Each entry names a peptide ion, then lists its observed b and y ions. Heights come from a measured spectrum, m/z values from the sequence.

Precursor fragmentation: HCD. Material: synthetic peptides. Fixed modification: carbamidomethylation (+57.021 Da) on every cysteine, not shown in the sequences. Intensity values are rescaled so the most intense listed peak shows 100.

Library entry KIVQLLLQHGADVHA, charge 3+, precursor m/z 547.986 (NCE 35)
227.114 100 y2
242.186 19 b2
326.182 55 y3
341.255 9 b3
348.244 2 b6^2+
353.667 30 y7^2+
417.696 4 y8^2+
441.209 8 y4
469.313 9 b4
474.238 11 y9^2+
512.246 9 y5
530.780 15 y10^2+
537.345 6 b9^2+
565.856 8 b10^2+
569.268 59 y6
582.397 28 b5
587.322 19 y11^2+
601.374 4 b11^2+
651.352 13 y12^2+
658.888 64 b12^2+
695.481 25 b6
700.886 28 y13^2+
706.327 66 y7
708.422 9 b13^2+
757.428 6 y14^2+
808.565 15 b7
936.624 13 b8
947.469 30 y9
1060.553 15 y10
1173.637 11 y11

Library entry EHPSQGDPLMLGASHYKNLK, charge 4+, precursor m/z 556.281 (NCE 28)
147.113 5 y1
260.197 2 y2
267.109 10 b2
290.130 2 b5^2+
318.640 2 b6^2+
374.240 3 y3
376.154 13 b7^2+
401.732 2 y6^2+
421.229 3 y11^3+
424.680 20 b8^2+
445.248 3 y7^2+
451.194 2 b4
480.767 3 y8^2+
481.222 4 b9^2+
491.275 60 y13^3+
502.335 3 y4
509.277 55 y9^2+
546.743 3 b10^2+
565.819 63 y10^2+
579.252 5 b5
631.340 100 y11^2+
636.274 6 b6
652.672 5 y18^3+
665.398 4 y5
687.882 26 y12^2+
736.408 60 y13^2+
751.301 42 b7
793.922 2 y14^2+
802.457 3 y6
822.432 3 y15^2+
848.353 9 b8
889.489 5 y7
961.437 14 b9
1017.548 7 y9
1092.478 5 b10
1130.632 3 y10

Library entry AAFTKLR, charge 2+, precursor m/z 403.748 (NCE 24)
143.081 21 b2
175.119 6 y1
259.176 4 y4^2+
288.203 7 y2
290.150 5 b3
332.711 100 y5^2+
368.229 47 y6^2+
391.198 3 b4
416.298 20 y3
517.346 53 y4
632.377 1 b6
664.414 54 y5
735.451 5 y6

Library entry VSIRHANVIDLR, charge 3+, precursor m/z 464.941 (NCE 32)
175.119 9 y1
187.108 4 b2
288.203 100 y2
297.180 8 b5^2+
332.698 7 b6^2+
389.720 39 b7^2+
403.230 13 y3
439.254 8 b8^2+
456.293 7 b4
469.264 2 y8^2+
516.314 16 y4
547.315 5 y9^2+
553.309 5 b10^2+
593.352 11 b5
603.857 10 y10^2+
615.382 9 y5
647.373 51 y11^2+
664.389 5 b6
729.425 9 y6
778.432 10 b7
800.462 3 y7
877.500 4 b8
937.521 3 y8

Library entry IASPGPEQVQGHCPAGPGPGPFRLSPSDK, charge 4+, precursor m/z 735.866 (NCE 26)
147.113 4 y1
185.128 38 b2
272.160 22 b3
446.225 4 y4
452.242 2 y13^3+
527.279 4 y16^3+
580.623 9 y17^3+
600.822 4 y11^2+
645.316 2 y19^3+
677.859 9 y13^2+
681.317 9 b13^2+
706.370 11 y14^2+
721.025 4 y21^3+
763.711 2 y22^3+
790.415 56 y16^2+
839.076 31 y24^3+
842.399 4 b17^2+
858.084 38 y25^3+
870.430 13 y17^2+
870.910 13 b18^2+
890.435 100 y26^3+
919.436 38 b19^2+
943.124 9 y28^3+
967.471 4 y19^2+
1081.034 4 y21^2+
1200.637 2 y11

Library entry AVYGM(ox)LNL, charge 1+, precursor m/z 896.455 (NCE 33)
171.113 20 b2
246.145 34 y2
334.176 26 b3
359.229 35 y3
391.198 100 b4
506.264 13 y4
538.233 86 b5
563.286 8 y5
651.317 30 b6
726.349 18 y6
765.360 14 b7

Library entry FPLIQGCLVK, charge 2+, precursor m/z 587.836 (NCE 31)
147.113 14 y1
245.128 31 b2
246.181 7 y2
358.213 23 b3
359.265 3 y3
409.234 2 y7^2+
465.776 1 y8^2+
471.297 8 b4
514.302 100 y9^2+
519.296 4 y4
576.317 28 y5
599.355 4 b5
656.377 2 b6
704.376 50 y6
816.407 5 b7
817.460 69 y7
929.491 6 b8
930.544 60 y8
1027.597 15 y9

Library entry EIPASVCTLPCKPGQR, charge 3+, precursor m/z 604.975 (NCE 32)
175.119 5 y1
229.130 2 y4^2+
243.134 12 b2
360.199 3 y3
373.192 1 y6^2+
421.719 28 y7^2+
457.252 44 y4
478.261 4 y8^2+
528.785 2 y9^2+
585.347 8 y5
608.800 29 y10^2+
658.334 13 y11^2+
701.850 61 y12^2+
737.369 45 y13^2+
745.377 8 y6
785.895 76 y14^2+
842.430 100 y7
955.514 11 y8
1056.562 12 y9
1216.593 14 y10
1315.661 2 y11
1402.693 2 y12

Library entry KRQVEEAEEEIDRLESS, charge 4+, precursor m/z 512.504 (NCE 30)
106.050 65 y1
193.082 48 y2
285.203 2 b2
321.190 5 b5^2+
322.124 1 y3
385.711 13 b6^2+
410.214 4 y7^2+
413.262 2 b3
421.230 32 b7^2+
485.751 70 b8^2+
538.269 40 b13^3+
550.273 90 b9^2+
575.964 24 b14^3+
591.310 8 y5
614.794 100 b10^2+
618.978 70 b15^3+
641.373 8 b5
647.989 21 b16^3+
671.336 9 b11^2+
706.337 55 y6
770.416 13 b6
806.900 13 b13^2+
819.421 20 y7
841.453 11 b7
863.442 7 b14^2+
927.963 12 b15^2+
948.463 3 y8
970.495 8 b8
971.479 4 b16^2+
1099.538 4 b9
1228.580 2 b10

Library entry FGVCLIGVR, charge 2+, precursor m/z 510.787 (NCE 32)
175.119 11 y1
205.097 31 b2
274.187 2 y2
304.166 7 b3
331.209 30 y3
359.207 9 y6^2+
408.742 4 y7^2+
444.293 34 y4
464.196 3 b4
557.377 43 y5
577.280 2 b5
717.408 100 y6
816.476 20 y7
873.497 46 y8

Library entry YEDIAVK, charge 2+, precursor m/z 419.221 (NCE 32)
147.113 64 y1
246.181 68 y2
293.113 23 b2
317.218 63 y3
408.140 30 b3
430.302 44 y4
521.224 3 b4
545.329 93 y5
592.261 3 b5
674.372 100 y6

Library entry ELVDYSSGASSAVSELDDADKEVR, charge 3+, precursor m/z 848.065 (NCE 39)
175.119 33 y1
243.134 65 b2
274.187 55 y2
342.202 4 b3
403.230 13 y3
457.229 6 b4
474.225 4 y8^2+
530.767 4 y9^2+
531.325 100 y4
595.288 2 y10^2+
638.804 6 y11^2+
646.352 12 y5
688.339 3 y12^2+
717.389 58 y6
832.416 46 y7
947.443 29 y8
1060.527 36 y9
1189.570 18 y10
1276.602 67 y11
1375.670 24 y12
1446.707 9 y13
1533.739 8 y14
1620.771 8 y15
1748.830 2 y17